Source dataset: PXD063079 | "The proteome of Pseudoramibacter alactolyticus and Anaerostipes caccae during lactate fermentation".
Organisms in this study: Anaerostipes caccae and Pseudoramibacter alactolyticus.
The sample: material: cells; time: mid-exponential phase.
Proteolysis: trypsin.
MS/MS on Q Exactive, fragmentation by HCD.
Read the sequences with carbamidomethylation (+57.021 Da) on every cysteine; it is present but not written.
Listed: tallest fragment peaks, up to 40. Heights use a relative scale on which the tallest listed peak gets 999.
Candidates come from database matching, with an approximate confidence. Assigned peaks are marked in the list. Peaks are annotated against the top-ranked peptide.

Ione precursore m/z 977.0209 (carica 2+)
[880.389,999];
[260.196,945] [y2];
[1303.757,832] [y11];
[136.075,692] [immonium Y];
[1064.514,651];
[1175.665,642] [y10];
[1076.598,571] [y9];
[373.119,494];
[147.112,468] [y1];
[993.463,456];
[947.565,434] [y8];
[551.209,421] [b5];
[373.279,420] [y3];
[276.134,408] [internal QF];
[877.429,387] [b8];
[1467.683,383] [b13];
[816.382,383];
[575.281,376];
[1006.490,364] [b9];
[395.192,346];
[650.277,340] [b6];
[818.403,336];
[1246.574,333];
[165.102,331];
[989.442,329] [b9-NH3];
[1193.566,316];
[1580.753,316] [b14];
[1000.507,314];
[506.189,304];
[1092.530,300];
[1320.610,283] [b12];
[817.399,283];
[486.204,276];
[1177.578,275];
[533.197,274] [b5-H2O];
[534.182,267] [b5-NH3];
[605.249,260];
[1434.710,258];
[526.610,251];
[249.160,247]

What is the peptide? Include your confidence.
* YSGNEVKVEGEQFLIIK: 0.99